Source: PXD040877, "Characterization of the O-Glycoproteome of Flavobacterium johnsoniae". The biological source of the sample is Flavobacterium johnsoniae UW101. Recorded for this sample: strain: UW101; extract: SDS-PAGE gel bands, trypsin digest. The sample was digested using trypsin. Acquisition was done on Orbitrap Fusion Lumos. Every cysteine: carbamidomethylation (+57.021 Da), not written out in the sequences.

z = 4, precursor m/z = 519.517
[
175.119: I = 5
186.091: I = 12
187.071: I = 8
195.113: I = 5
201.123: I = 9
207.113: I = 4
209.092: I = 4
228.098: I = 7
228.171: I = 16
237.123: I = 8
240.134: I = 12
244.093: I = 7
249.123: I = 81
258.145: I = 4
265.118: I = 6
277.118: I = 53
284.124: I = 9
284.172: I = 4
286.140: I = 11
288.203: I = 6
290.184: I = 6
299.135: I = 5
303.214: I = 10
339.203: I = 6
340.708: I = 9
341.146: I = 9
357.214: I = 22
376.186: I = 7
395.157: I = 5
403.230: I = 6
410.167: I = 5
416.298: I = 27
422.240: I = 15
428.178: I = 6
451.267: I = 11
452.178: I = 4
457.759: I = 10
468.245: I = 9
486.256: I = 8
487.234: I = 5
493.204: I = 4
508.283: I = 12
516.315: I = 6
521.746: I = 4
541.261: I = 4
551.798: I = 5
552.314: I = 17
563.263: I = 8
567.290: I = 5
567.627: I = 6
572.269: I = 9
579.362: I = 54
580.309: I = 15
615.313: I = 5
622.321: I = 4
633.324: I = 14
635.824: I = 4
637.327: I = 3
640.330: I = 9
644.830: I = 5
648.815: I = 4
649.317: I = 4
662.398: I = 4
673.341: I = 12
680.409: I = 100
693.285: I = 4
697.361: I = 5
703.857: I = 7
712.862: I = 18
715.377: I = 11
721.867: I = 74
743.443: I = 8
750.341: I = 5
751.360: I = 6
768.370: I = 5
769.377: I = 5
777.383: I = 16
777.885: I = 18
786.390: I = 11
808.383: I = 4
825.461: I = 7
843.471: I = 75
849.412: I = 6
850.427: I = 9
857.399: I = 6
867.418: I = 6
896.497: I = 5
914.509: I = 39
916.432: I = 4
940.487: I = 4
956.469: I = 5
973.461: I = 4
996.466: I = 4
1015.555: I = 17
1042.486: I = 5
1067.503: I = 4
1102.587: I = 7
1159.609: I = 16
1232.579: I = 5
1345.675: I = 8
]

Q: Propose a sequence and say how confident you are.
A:
1. FEVKEPGEGSTAYTYIRK	99%

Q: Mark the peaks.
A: 303.214 (y2 +RK), 416.298 (y3 +I), 579.362 (y4 +Y), 290.184 (y4 2+), 680.409 (y5 +T), 340.708 (y5 2+), 843.471 (y6 +Y), 422.240 (y6 2+), 914.509 (y7 +A), 457.759 (y7 2+), 1015.555 (y8 +T), 508.283 (y8 2+), 1102.587 (y9 +S), 551.798 (y9 2+), 1159.609 (y10 +G), 580.309 (y10 2+), 644.830 (y11 2+ +E), 1345.675 (y12 +G), 673.341 (y12 2+), 721.867 (y13 2+ +P), 786.390 (y14 2+ +E), 567.290 (y15 3+ +K), 277.118 (b2 +FE), 376.186 (b3 +V), 633.324 (b5 +KE), 973.461 (b9), 487.234 (b9 2+), 1232.579 (b12 +STA), 662.398 (y5-H2O), 825.461 (y6-H2O), 896.497 (y7-H2O), 635.824 (y11-H2O 2+), 712.862 (y13-H2O 2+), 777.383 (y14-H2O 2+), 615.313 (b5-H2O), 1042.486 (b10-H2O), 521.746 (b10-H2O 2+), 572.269 (b11-H2O 2+), 249.123 (a2), 187.071 (int GE), 228.171 (int VK), 237.123 (int YT-CO), 240.134 (int KE-H2O), 244.093 (int GEG), 258.145 (int KE), 265.118 (int YT), 284.124 (int EPG), 339.203 (int EVK-H2O), 341.146 (int PGEG), 357.214 (int EVK), 428.178 (int PGEGS), 486.256 (int EVKE), 541.261 (int YTYI), 567.627 (y15 3+ 13C), 777.885 (y14-H2O 2+ 13C)

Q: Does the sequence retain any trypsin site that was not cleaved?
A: 2 in total, after K4 and R17.